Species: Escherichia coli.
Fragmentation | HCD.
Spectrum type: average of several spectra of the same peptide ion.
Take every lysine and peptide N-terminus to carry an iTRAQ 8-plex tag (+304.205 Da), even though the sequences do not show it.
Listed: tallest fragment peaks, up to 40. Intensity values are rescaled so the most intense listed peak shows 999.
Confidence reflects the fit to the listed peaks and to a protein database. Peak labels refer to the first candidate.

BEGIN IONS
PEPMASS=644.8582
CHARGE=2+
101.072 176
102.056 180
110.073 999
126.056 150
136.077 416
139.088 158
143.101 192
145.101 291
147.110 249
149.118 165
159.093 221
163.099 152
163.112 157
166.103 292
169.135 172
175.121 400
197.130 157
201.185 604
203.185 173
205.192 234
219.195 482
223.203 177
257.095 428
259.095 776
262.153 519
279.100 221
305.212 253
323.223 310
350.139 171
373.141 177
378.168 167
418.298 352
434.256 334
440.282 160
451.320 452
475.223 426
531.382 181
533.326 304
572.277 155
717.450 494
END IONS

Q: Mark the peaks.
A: 378.17 y3+ +PFD, 475.22 y4+ +P, 572.28 y5+ +P, 434.26 b1+ +E, 533.33 b2+ +V, 717.45 b4+ +LA, 102.06 imm E, 305.21 whole tag

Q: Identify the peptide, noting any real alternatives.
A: EVLAPPPFD (secure)

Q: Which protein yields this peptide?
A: DNA translocase FtsK (ftsK, P46889), residues 1321 to 1329.

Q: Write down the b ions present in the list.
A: b1, b2 and b4.

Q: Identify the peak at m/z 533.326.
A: m/z 533.326 is b2+: the first 2 residues (EV), charge 1+.

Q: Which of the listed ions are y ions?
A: y3, y4 and y5.